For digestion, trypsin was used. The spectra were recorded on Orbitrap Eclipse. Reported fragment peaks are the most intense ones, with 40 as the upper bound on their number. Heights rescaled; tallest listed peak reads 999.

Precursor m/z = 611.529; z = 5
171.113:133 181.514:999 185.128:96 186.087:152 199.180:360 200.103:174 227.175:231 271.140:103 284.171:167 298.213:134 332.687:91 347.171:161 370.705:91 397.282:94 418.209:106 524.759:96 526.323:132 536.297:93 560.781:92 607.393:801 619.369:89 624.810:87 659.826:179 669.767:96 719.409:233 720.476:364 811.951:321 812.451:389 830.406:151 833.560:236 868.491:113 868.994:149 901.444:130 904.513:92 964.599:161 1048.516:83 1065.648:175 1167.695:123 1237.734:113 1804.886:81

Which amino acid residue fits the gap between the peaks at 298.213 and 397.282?
Spacing 99.069 -> valine (V), residue mass 99.068.

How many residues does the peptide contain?
Residue count: 29.

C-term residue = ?
K = lysine.

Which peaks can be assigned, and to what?
y5 = 607.39, y15 2+ 13C = 812.45, y6 = 720.48, a2 = 199.18, y15 2+ = 811.95, y7 = 833.56, y13 2+ = 719.41, b2 = 227.18, y9 = 1065.65, int(AQ) = 200.10, y2 = 284.17, int(FAQ) = 347.17, y8 = 964.60, int(GQ) = 186.09, b8 = 830.41, y16 2+ 13C = 868.99, b3 = 298.21, int(AV) = 171.11, b5 = 526.32, b9 = 901.44, y16 2+ = 868.49, y11 = 1237.73, int(AFAQ) = 418.21, int(AQA) = 271.14, int(LA) = 185.13, b4 = 397.28, y11 2+ = 619.37, b10 = 1048.52

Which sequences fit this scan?
LLAVESC[+57.0215]GAFAQALGQAEATTMLLPIIHK
Confidence: confident

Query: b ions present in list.
b2, b3, b4, b5, b8, b9 and b10.